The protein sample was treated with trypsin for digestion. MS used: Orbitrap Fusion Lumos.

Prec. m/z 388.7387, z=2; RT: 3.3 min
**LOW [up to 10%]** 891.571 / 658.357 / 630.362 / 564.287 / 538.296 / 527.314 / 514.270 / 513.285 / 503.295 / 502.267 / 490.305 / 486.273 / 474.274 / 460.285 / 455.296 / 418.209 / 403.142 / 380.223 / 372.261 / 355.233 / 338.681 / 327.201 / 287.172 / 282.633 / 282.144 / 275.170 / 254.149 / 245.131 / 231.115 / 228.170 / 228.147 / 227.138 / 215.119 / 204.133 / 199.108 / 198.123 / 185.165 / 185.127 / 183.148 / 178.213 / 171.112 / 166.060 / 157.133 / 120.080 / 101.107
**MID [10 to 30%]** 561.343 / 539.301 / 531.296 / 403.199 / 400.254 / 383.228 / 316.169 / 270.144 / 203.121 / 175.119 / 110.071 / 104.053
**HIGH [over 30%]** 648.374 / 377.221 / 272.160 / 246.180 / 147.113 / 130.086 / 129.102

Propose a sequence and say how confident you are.
KSAIMVK [0.99]

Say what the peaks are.
147.113 y1; 246.180 y2; 377.221 y3; 490.305 y4; 561.343 y5; 648.374 y6; 287.172 b3; 400.254 b4; 531.296 b5; 630.362 b6; 129.102 y1-H2O; 130.086 y1-NH3; 228.170 y2-H2O; 198.123 b2-H2O; 199.108 b2-NH3; 270.144 b3-NH3; 383.228 b4-NH3; 513.285 b5-H2O; 514.270 b5-NH3; 101.107 a1; 372.261 a4; 380.223 precursor-NH3(2+); 157.133 internal-AI-CO; 185.127 internal-AI; 203.121 internal-MV-CO; 231.115 internal-MV; 245.131 internal-IM; 254.149 internal-SAI-H2O; 272.160 internal-SAI; 316.169 internal-AIM; 403.199 internal-SAIM; 104.053 imm(M)